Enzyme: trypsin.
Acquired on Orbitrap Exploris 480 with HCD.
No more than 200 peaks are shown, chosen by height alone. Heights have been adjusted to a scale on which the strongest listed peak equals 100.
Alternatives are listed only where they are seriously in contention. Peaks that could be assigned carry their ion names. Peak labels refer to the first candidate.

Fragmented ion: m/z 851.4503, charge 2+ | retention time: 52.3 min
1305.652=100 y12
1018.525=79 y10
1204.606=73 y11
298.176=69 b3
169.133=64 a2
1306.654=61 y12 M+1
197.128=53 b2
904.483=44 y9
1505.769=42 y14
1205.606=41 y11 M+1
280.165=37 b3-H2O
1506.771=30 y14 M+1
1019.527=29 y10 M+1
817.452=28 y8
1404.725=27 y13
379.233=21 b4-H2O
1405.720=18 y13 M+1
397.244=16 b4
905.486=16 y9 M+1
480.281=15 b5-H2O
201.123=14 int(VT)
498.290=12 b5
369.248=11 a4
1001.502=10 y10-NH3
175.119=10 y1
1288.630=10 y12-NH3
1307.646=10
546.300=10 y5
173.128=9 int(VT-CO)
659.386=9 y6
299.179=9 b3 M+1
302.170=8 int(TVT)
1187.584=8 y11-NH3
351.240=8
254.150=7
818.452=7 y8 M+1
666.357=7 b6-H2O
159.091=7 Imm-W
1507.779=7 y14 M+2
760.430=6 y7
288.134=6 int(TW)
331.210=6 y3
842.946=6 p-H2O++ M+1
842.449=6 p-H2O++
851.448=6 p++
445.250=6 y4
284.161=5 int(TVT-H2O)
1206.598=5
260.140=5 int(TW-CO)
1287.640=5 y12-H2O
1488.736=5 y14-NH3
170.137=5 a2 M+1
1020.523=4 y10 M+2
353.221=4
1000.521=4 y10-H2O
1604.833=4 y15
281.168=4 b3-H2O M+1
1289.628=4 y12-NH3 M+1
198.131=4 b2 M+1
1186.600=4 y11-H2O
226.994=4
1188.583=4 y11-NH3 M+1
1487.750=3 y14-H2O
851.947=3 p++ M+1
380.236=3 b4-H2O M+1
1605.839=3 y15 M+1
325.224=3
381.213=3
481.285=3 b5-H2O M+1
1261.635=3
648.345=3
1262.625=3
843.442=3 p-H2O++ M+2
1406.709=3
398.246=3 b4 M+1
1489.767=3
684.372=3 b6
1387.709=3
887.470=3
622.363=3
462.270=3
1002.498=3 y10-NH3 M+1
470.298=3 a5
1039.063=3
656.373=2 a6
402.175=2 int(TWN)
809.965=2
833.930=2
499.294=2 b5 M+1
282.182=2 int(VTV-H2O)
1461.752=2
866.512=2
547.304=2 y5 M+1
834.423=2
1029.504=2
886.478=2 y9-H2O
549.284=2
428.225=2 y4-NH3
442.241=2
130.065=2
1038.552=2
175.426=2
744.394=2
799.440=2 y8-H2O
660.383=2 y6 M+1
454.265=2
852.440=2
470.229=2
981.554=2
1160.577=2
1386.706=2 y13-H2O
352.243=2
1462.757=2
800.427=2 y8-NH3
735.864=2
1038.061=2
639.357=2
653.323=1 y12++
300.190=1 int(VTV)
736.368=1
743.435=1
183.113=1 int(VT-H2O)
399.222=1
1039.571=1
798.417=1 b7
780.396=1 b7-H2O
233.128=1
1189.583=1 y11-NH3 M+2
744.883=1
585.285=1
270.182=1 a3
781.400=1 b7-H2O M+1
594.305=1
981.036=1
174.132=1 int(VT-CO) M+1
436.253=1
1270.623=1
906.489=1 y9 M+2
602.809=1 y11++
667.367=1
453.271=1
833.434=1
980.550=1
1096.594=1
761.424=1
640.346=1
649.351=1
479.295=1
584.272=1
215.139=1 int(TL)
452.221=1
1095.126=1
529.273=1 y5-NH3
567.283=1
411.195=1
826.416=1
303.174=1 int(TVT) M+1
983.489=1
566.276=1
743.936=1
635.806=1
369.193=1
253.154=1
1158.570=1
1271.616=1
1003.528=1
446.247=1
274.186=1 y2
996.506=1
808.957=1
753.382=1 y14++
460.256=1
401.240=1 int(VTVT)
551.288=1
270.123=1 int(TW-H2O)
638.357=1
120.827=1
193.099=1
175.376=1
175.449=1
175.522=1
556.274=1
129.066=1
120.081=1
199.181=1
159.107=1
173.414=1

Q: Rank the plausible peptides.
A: PVTVTWNSGTLTNGVR (near certain)

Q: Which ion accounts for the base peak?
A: Identity of m/z 1305.652: y12 - the last 12 residues (TWNSGTLTNGVR), charge 1+.